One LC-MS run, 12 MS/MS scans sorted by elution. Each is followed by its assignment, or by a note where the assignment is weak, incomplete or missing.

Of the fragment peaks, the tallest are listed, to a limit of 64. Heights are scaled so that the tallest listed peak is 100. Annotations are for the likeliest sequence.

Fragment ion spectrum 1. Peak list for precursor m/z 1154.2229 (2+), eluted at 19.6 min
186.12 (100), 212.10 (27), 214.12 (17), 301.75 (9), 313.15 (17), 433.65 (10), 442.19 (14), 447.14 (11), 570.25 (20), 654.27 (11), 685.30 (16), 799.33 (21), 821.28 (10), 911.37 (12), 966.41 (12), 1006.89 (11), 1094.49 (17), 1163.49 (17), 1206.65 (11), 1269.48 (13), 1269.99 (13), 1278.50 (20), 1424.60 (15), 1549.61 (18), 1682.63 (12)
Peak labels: nothing assigned
Proposed peptide: unidentified

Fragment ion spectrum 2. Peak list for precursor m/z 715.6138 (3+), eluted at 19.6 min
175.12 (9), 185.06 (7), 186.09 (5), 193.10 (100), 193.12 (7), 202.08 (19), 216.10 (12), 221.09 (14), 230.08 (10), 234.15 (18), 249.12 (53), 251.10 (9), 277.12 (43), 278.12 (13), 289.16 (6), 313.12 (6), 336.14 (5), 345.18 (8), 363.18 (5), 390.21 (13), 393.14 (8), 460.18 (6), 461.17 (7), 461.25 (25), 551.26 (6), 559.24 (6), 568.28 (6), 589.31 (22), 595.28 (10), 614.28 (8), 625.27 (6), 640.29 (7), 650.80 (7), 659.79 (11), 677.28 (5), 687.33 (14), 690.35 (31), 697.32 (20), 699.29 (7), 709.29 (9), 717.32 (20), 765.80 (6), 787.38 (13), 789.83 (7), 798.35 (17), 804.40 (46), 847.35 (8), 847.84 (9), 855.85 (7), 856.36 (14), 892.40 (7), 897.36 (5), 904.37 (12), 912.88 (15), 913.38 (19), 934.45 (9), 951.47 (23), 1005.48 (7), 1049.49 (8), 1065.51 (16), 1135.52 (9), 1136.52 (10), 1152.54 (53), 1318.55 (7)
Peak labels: nothing assigned
Proposed peptide: unassigned
A peptide near this m/z would explain some peaks: FESNFNTQATNR/2 at m/z 714.83, with y1 175.12, b2 277.12, y2 289.16, y3 390.21, y4 461.25, b5 625.27, y6 690.35, y7 804.40, y8 951.47, y9 1065.51, y10 1152.54

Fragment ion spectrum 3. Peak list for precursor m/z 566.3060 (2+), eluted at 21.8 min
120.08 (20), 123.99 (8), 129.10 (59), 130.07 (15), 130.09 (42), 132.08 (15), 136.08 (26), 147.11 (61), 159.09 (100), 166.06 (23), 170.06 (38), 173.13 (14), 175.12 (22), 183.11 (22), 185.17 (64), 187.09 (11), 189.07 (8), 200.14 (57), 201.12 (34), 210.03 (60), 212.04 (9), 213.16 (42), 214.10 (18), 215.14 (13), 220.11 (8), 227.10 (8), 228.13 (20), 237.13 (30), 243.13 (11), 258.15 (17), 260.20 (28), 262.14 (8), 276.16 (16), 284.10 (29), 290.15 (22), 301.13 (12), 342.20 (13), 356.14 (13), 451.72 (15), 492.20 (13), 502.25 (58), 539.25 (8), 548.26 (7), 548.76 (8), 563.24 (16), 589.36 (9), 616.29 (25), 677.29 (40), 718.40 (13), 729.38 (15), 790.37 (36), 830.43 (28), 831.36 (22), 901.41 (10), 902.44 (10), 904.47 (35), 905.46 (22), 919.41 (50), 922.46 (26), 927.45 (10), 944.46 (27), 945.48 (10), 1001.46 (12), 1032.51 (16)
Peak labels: nothing assigned
Proposed peptide: not identified
A peptide near this m/z would explain some peaks: VLELNASDDR/2 at m/z 566.29, with y1 175.12, b2 213.16, y2 290.15, b3 342.20, y4 492.20, y5 563.24, y6 677.29, y7 790.37, y8 919.41

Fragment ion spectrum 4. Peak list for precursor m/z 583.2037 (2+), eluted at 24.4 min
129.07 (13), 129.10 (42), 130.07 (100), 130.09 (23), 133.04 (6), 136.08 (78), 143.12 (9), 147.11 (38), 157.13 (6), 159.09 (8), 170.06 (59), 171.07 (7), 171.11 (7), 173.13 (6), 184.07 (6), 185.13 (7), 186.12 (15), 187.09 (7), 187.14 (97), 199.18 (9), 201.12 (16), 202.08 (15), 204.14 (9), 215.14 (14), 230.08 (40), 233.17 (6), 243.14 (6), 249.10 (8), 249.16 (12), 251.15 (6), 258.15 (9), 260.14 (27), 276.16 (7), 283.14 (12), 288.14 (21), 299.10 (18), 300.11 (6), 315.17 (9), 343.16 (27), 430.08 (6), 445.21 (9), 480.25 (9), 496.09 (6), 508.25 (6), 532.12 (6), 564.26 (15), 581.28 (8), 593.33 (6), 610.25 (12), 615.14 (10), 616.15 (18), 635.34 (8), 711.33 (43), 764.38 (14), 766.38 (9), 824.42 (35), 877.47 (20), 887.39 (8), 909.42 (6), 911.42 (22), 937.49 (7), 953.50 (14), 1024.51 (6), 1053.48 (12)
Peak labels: nothing assigned
Proposed peptide: unknown

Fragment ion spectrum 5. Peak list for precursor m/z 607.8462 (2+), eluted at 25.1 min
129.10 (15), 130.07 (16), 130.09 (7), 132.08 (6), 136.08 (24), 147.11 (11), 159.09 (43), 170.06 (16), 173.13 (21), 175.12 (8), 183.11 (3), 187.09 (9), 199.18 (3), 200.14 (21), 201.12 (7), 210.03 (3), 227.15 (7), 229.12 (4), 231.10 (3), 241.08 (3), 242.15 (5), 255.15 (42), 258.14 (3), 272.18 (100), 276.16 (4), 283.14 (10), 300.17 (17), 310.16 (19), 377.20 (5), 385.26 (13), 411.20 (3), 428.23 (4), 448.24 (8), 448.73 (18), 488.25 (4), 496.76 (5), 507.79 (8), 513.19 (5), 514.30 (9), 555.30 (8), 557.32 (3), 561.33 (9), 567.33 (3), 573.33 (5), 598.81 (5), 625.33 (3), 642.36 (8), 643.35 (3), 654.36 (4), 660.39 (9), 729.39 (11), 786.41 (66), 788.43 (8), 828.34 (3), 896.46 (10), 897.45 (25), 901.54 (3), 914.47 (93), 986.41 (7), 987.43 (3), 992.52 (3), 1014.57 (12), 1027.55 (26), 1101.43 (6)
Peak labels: nothing assigned
Proposed peptide: no confident match
A peptide near this m/z would explain some peaks: WLQGSQELPR/2 at m/z 607.32, with y1 175.12, b2 300.17, y3 385.26, b3 428.23, y4 514.30, y5 642.36, y6 729.39, y7 786.41, y8 914.47, y9 1027.55

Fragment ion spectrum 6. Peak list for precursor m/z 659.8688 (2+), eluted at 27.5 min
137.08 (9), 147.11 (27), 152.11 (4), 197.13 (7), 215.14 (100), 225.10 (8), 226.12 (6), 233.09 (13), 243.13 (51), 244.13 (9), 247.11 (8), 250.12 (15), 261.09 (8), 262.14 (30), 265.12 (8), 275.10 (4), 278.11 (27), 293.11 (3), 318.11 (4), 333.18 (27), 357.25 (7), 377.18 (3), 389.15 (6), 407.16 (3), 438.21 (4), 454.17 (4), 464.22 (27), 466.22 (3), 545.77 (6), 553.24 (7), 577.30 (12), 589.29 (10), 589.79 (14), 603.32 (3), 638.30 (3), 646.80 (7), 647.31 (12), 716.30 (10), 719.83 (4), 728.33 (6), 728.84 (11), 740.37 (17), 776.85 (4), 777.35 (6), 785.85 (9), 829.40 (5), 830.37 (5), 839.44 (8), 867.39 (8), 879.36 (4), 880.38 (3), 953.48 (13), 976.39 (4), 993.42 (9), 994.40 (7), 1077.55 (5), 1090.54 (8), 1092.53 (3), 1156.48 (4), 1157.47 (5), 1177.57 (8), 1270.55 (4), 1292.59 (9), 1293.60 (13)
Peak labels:
147.11 y1 +K
262.14 y2 +D
333.18 y3 +A
603.32 y11++
215.14 b2 +IT
197.13 b2-H2O
Proposed peptide: ITLPVDFVTADK - tentative
Probable co-eluting peptide: LEYNYNSHNVYIMADK/3 at m/z 658.64, with b2 243.13, y4 464.22, y5 577.30, y6 740.37, y7 839.44, y8 953.48, y9 1090.54, y10 1177.57

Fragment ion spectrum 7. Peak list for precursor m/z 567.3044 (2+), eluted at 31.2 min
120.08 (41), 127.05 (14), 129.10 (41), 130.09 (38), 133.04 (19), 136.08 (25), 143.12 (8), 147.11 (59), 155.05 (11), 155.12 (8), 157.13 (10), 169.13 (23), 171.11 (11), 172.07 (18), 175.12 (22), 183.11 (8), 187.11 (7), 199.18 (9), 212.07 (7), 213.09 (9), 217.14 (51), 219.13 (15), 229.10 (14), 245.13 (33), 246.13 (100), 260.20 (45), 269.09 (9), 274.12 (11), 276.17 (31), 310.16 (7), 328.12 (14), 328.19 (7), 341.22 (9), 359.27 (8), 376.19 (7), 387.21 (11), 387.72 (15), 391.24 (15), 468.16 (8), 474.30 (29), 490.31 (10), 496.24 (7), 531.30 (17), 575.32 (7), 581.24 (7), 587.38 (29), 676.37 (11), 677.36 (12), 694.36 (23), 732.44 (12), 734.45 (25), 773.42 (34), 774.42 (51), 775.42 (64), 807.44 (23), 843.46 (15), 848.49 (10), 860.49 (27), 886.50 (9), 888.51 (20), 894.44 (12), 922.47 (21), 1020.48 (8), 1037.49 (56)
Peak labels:
147.11 y1 +K
260.20 y2 +L
359.27 y3 +V
474.30 y4 +D
587.38 y5 +I
734.45 y6 +F
848.49 y7 +N
172.07 b2 +GN
129.10 y1-H2O
130.09 y1-NH3
155.05 b2-NH3
269.09 b3-NH3
328.19 int IDV
376.19 int FID
120.08 imm F
Proposed peptide: GNNNFIDVLK - confident
Molecular formula: C50H80N14O16
Probable co-eluting peptide: IMLPTAIDTR/2 at m/z 565.82, with y1 175.12, b2 245.13, y2 276.17, y5 575.32, y6 676.37, y7 773.42, y8 886.50

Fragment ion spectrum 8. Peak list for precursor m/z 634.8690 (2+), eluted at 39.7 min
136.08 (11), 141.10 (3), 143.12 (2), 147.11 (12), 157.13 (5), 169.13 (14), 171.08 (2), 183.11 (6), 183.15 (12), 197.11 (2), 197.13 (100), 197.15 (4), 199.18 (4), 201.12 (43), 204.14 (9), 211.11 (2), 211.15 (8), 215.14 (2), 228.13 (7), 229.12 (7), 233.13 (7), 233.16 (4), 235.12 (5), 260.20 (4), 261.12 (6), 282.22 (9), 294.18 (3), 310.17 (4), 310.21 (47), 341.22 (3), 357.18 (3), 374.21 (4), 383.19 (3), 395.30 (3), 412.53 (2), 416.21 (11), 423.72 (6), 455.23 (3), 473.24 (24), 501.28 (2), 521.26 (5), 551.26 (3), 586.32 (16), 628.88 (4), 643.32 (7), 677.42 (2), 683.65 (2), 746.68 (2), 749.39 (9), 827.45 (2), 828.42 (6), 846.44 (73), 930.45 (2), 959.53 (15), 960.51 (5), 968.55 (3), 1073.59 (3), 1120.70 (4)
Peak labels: nothing assigned
Proposed peptide: no peptide assigned

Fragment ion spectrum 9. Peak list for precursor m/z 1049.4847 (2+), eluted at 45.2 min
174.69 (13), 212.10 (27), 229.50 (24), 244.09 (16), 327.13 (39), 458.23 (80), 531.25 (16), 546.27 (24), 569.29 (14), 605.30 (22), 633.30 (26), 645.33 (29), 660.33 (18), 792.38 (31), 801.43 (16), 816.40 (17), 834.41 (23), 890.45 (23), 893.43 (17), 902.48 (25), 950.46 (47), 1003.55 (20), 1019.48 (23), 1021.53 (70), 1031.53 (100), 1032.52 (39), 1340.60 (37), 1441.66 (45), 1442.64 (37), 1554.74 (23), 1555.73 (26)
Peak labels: nothing assigned
Proposed peptide: none found

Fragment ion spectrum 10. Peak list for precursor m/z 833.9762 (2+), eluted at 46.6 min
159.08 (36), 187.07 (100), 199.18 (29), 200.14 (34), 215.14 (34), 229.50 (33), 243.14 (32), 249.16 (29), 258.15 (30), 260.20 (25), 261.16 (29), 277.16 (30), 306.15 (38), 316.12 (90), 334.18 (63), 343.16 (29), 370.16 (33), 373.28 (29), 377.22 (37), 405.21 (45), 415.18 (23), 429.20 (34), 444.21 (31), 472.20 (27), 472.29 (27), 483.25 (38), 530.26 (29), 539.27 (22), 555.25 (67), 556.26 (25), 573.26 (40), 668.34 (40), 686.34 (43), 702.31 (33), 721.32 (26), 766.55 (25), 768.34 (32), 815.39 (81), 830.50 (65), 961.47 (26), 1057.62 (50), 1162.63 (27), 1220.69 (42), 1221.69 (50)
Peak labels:
260.20 y2 +LK
373.28 y3 +I
830.50 y7
472.29 y8++ +I
1057.62 y9 +N
1220.69 y10 +Y
334.18 b3 +GLY
1221.69 y10 M+1
Proposed peptide: GLYLYNIITNEILK - fairly confident
Molecular formula: C79H127N17O22

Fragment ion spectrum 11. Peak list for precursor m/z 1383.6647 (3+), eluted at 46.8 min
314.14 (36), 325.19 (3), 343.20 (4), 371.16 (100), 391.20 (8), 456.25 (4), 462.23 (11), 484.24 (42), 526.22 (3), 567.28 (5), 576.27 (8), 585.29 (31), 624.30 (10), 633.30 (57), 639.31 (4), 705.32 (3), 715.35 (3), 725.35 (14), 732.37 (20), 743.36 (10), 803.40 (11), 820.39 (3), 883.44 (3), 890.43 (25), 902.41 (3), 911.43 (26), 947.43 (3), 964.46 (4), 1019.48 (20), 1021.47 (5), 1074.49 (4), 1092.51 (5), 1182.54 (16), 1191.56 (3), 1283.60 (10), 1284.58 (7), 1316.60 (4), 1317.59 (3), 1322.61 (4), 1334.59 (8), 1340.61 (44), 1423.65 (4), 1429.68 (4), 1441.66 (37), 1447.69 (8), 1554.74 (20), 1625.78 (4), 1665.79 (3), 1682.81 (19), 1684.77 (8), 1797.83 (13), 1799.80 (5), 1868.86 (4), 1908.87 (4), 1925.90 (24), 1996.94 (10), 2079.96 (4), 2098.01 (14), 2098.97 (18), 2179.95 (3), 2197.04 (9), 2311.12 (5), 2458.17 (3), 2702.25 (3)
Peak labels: nothing assigned
Proposed peptide: none found

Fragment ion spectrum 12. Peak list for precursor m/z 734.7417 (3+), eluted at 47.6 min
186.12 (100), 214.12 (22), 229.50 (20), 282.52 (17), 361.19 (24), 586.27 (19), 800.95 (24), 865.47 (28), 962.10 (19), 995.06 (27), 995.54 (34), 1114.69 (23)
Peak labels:
1114.69 y10
800.95 y14++
995.06 y17++ +FLQ
214.12 b2 +NV
361.19 b3 +F
186.12 a2
Proposed peptide: NVFLQEVEEIKDALNLTVK - tentative

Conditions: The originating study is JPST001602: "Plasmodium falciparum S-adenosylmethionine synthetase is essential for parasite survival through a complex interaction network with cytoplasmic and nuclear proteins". The sample: organism: Plasmodium falciparum; strain: NF54; extract: streptavidin pull-down of biotinylated proteins; method: nanoLC-MS/MS Orbitrap Exploris 480 DDA positive mode. Cleavage enzyme: trypsin. Acquired with HCD fragmentation.